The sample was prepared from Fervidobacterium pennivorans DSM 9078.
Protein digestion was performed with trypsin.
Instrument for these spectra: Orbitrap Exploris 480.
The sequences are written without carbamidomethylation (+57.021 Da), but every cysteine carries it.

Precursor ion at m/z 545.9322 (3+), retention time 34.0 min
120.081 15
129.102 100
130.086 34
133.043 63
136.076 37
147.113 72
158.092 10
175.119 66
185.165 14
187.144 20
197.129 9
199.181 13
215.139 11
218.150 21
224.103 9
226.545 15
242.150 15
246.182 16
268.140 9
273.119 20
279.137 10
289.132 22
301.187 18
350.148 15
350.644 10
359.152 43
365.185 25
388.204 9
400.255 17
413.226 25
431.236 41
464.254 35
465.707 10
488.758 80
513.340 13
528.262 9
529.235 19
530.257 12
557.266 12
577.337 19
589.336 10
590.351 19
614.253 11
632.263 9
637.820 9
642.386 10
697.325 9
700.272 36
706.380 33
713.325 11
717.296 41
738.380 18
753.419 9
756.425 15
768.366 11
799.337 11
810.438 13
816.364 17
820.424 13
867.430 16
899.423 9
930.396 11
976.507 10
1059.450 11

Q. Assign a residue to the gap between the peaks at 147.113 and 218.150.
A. That is a gap of 71.037, so it matches alanine (A) (residue mass 71.037).

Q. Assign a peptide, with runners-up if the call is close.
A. CPSRTDVNELVM[Oxidation]AK 0.99

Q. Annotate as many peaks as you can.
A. y1 147.113, y2 218.150, y3 365.185, y4 464.254, y5 577.337, y6 706.380, y7 820.424, y13++ 738.380, b6 717.296, b6++ 359.152, b7 816.364, b8++ 465.707, b9 1059.450, y1-H2O 129.102, y1-NH3 130.086, y3-CH4SO 301.187, y4-CH4SO 400.255, y5-CH4SO 513.340, y6-CH4SO 642.386, y7-CH4SO 756.425, y11-NH3++ 637.820, b6-NH3 700.272, b6-H2O++ 350.148, b7-NH3 799.337, a1 133.043, int. PSRTD 557.266